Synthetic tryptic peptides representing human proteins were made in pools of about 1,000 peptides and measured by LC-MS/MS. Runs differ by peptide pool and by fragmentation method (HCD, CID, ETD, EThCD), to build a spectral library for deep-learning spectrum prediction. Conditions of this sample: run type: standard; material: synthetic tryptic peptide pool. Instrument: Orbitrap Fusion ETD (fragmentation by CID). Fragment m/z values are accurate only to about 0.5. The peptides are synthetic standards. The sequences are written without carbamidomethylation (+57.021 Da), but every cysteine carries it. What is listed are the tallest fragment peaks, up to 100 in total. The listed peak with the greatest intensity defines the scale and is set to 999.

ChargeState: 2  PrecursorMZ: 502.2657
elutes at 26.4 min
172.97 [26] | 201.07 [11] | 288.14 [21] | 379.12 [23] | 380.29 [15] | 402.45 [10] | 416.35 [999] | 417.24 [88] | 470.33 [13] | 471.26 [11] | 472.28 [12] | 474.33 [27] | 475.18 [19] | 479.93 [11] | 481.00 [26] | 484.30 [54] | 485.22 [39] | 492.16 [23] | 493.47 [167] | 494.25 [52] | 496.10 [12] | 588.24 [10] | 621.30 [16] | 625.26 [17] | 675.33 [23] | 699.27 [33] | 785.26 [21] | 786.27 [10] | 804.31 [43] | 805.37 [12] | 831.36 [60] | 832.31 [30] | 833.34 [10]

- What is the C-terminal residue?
  R, that is, arginine.

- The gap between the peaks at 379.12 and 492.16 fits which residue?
  For a gap of 113.04, the match is leucine or isoleucine (L/I), with residue mass 113.08.

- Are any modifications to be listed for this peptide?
  The answer is yes: oxidation on M8.

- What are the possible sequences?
  * TAPLEIGM(ox)R	99%

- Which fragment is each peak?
  172.97 b2; 379.12 y3; 416.35 y7++; 484.30 a5; 492.16 y4; 493.47 parent-H2O++; 625.26 b6; 831.36 y7; 832.31 y7 isotope

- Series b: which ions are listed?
  b2 and b6.